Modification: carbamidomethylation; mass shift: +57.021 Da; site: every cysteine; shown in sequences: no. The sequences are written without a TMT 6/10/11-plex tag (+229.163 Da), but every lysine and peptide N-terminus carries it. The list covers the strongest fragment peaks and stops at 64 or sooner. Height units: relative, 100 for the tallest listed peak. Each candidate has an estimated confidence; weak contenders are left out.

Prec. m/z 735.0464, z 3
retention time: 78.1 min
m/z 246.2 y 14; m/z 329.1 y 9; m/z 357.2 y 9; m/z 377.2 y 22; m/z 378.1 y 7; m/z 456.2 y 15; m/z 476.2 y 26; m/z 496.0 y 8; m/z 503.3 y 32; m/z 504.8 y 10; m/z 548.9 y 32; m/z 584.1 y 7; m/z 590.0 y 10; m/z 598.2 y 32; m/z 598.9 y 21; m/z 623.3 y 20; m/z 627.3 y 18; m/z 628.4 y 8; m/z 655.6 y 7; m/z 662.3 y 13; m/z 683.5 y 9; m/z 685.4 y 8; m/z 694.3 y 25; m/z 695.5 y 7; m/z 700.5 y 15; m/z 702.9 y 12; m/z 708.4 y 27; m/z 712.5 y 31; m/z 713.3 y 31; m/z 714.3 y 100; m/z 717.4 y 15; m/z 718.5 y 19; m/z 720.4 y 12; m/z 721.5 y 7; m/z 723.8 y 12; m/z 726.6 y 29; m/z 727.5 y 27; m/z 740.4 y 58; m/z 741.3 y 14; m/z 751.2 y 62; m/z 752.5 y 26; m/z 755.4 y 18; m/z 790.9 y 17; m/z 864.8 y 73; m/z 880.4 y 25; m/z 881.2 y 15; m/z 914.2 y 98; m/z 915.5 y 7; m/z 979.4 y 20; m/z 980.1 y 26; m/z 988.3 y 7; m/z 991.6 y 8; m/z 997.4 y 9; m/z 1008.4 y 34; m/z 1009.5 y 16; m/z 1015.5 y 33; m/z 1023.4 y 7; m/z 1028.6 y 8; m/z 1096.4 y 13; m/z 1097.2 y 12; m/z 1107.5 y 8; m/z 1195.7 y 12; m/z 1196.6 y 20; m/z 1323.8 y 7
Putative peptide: VSPNLPCVVQEGAM[Oxidation]VMAR, 0.99
Modified residues: oxidation on M14; Calculated monoisotopic mass: 2202.1162 Da; Mass error: +0.5 ppm; Bond coverage: 14 of 17; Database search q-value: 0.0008; Source protein: Pyrroline-5-carboxylate reductase 3 (Pycr3, Q9DCC4); Organism: Mus musculus; Precursor neutral mass: 2202.117 Da
Peak assignments: 246.2 y2, 377.2 y3, 476.2 y4, 623.3 y5, 694.3 y6, 751.2 y7, 880.4 y8, 1008.4 y9, 504.8 y9++, 1107.5 y10, 329.1 b1, 627.3 b4, 740.4 b5, 997.4 b7, 1096.4 b8, 548.9 b8++, 1195.7 b9, 598.2 b9++, 1323.8 b10, 662.3 b10++, 755.4 b12++, 790.9 b13++, 864.8 b14++, 914.2 b15++, 1015.5 b17++, 712.5 a5, 979.4 b16++ or b7-H2O, 378.1 y3 isotope, 628.4 b4 isotope, 695.5 y6 isotope, 741.3 b5 isotope, 1009.5 y9 isotope

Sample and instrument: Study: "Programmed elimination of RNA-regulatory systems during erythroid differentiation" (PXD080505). Organisms in this study: Homo sapiens and Mus musculus. Experimental condition: material: sorted blood reticulocytes; method: TMT multiplexed, SPS-MS3 with FAIMS; fraction: BPRP fraction 09. The protease used was trypsin. Peptides were fragmented with CID. Expect fragment mass errors of up to 0.5 m/z.